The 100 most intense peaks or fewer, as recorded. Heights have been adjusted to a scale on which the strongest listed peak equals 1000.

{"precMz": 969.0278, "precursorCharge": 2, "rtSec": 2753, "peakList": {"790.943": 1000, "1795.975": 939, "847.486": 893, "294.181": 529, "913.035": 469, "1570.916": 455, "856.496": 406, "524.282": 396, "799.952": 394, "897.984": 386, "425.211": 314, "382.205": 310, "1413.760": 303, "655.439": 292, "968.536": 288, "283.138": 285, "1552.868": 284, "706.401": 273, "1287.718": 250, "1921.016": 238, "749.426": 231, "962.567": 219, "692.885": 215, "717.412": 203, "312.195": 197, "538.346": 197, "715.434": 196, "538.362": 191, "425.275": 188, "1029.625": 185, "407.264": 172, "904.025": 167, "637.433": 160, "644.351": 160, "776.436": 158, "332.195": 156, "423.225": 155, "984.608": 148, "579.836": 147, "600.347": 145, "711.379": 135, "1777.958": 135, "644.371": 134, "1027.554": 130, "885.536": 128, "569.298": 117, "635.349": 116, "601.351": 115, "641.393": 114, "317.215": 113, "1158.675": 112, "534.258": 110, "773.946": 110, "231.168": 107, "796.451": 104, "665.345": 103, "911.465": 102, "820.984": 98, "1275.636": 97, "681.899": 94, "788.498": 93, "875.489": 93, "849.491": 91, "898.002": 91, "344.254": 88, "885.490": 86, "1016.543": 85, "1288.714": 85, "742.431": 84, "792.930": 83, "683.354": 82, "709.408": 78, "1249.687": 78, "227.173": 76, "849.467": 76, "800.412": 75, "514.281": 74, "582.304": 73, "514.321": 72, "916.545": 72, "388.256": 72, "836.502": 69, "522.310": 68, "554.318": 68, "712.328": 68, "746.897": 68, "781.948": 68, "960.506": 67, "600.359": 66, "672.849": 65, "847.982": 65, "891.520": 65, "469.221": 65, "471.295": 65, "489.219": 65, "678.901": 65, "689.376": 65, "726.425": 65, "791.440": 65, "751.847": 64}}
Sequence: AAPNAVWNEVVADLVAGLK - probable
Chemical formula: C88H141N23O26
Theoretical neutral mass: 1936.0418 Da
Precursor mass error: -0.4 ppm
Bond coverage: 9 of 18
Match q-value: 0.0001
Explained peaks: {"524.28": "b(6)", "897.98": "y(17)++", "425.21": "b(5)", "1413.76": "y(13)", "715.43": "y(7)", "984.61": "y(10)", "1777.96": "y(17)-NH3", "885.54": "y(9)", "317.22": "y(3)", "849.47": "y(16)++", "388.26": "y(4)", "960.51": "prec-NH3++"}

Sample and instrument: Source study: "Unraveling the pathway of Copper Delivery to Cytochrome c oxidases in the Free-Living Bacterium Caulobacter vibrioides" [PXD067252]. The sample under study is from Caulobacter vibrioides NA1000. The sample: strain: NA1000; material: whole cells. Enzyme used for proteolysis: trypsin. Which instrument? timsTOF Pro.